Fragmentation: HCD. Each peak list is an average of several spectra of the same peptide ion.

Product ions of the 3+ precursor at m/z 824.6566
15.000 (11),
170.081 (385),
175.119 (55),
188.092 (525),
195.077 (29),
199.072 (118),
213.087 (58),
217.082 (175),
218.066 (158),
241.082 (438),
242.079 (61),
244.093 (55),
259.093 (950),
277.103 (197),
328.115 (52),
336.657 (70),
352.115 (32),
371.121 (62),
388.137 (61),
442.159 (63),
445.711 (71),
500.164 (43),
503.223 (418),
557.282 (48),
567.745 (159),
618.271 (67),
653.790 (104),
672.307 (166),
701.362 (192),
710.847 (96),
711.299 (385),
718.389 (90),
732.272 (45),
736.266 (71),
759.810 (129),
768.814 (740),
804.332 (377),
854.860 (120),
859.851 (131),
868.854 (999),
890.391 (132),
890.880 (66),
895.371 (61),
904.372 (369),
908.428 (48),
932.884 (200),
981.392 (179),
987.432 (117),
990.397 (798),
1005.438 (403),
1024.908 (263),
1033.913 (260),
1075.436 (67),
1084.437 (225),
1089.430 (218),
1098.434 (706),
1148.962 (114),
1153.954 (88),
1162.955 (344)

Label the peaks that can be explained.
199.072: internal SE-18
217.082: internal SE
244.093: internal AGD
259.093: y2-18
277.103: y2
336.657: b5(2+)
388.137: y3-18
445.711: b7(2+)
503.223: b8(2+)
557.282: b4
567.745: b9(2+)
618.271: b10(2+)
653.790: b11(2+)
672.307: b5
711.299: b12(2+)
736.266: y7
759.810: b13-18(2+)
768.814: b13(2+)
804.332: b14(2+)
859.851: b15-18(2+)
868.854: b15(2+)
895.371: b16-18(2+)
904.372: b16(2+)
932.884: b17(2+)
981.392: b18-18(2+)
987.432: b8-18
990.397: b18(2+)
1005.438: b8
1024.908: b19-18(2+)
1033.913: b19(2+)
1089.430: b20-18(2+)
1098.434: b20(2+)
1153.954: b21-18(2+)
1162.955: b21(2+)

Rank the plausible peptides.
ERRDDFAN[+0.9840]ETADDAEAGDSEEE - 0.99